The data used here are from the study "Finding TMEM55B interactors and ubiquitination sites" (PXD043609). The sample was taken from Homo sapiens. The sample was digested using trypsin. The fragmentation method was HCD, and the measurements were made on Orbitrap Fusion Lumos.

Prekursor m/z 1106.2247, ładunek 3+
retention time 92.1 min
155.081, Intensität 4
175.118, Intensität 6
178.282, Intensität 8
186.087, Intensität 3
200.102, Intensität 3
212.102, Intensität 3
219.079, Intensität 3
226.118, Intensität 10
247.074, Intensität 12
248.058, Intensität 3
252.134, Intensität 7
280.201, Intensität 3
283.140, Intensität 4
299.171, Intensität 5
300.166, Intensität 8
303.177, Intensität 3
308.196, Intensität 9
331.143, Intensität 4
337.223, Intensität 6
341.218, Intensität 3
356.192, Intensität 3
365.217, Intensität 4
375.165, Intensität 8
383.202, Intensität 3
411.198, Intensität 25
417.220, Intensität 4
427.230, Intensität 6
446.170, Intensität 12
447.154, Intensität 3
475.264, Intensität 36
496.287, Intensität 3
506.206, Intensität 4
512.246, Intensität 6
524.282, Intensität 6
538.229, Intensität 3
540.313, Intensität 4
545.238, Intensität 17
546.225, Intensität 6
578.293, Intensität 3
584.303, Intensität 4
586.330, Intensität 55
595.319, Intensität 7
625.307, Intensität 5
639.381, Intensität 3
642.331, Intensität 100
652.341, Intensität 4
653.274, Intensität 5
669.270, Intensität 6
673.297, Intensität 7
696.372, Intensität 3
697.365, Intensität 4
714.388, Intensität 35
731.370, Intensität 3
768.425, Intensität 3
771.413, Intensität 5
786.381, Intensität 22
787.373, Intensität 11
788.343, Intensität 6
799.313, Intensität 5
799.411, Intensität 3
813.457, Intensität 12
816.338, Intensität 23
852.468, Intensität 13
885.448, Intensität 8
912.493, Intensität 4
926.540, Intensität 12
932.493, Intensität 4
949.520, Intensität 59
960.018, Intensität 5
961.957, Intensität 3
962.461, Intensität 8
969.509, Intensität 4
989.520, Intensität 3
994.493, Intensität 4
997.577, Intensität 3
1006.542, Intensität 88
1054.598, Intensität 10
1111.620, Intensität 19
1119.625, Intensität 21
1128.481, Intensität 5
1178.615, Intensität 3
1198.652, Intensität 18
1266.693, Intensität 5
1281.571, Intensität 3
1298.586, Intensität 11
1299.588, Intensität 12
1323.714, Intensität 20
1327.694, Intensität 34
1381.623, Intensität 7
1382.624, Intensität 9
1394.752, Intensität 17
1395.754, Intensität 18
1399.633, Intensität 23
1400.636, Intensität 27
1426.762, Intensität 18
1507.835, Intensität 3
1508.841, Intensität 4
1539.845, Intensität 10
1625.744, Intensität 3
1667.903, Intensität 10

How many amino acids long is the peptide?
It contains 30 residues.

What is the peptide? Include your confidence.
YPNYMFPSQGITPQGQIAGFIGPPIPQNQR (confidence 99%)

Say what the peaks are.
int. GP (155.081), y1 (175.118), int. QG (186.087), int. PN (212.102), int. PQ (226.118), int. GPP (252.134), int. PQG (283.140), int. QGI (299.171), y2 (303.177), int. PPI (308.196), int. IGPP (365.217), b3 (375.165), int. PQGQ (411.198), y3 (417.220), int. QGQI (427.230), y8^2 (475.264), int. PNYM (506.206), int. PQGQI (524.282), b4 (538.229), int. PSQGIT (584.303), int. PQGQIA (595.319), y5-NH3 (625.307), y5 (642.331), int. PNYMF (653.274), b5 (669.270), a6 (788.343), b6-NH3 (799.313), b6 (816.338), y7 (852.468), y8-NH3 (932.493), y8 (949.520), y9-NH3 (989.520), y9 (1006.542), y10 (1119.625), b9 (1128.481), y11 (1266.693), b11 (1298.586), b11 13C (1299.588), y12 (1323.714), b12-H2O (1381.623), b12-H2O 13C (1382.624), y13 (1394.752), y13 13C (1395.754), b12 (1399.633), b12 13C (1400.636), y14 (1507.835), y14 13C (1508.841)

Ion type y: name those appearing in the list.
y1, y2, y3, y5, y7, y8, y9, y10, y11, y12, y13 and y14.

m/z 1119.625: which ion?
The identity of the m/z 1119.625 peak is y10: the last 10 residues (IGPPIPQNQR), charge 1+.

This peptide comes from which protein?
Inactive tyrosine-protein kinase transmembrane receptor ROR1 (ROR1, Q01973), residues 786 to 815.

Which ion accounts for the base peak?
At m/z 642.331 the ion is y5, which denotes the last 5 residues (PQNQR), charge 1+.